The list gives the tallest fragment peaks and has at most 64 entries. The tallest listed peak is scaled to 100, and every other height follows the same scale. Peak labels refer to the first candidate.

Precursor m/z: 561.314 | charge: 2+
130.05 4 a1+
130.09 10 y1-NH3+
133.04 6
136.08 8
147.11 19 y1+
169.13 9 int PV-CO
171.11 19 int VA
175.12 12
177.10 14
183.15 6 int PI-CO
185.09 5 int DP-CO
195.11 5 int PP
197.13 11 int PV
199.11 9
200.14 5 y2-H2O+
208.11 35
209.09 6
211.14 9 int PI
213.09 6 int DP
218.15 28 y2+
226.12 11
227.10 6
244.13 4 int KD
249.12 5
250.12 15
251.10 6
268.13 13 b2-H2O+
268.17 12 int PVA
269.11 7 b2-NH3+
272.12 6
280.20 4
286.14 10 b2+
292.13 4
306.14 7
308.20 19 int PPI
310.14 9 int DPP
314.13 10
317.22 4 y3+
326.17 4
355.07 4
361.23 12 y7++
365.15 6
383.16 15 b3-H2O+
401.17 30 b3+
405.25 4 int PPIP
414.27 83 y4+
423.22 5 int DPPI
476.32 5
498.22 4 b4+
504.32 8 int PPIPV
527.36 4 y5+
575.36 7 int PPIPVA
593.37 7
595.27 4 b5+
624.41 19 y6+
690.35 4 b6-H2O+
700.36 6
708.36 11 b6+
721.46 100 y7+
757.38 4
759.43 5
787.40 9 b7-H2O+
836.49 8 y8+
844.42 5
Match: (+42.01)-DKDPPIPVAK (99%)
Modifications: acetylation on the N-terminus
Elemental formula: C51H84N12O16
Calculated mass: 1120.6128 Da
Source protein: Protein disulfide-isomerase A4 (PDIA4, P13667)
Location: 110-119
Taxon: Homo sapiens
Observed mass: 1120.613 Da
Order taken from the database: D1-K2

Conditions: Organism(s): Homo sapiens. Sample details: clinical group: histologically normal; time: fetal; material: ovary; extract: SDS-PAGE gel protein fractionation; method: gel fractionation, LTQ Orbitrap Velos; fraction: 10. Protease: trypsin. Fragmentation = HCD.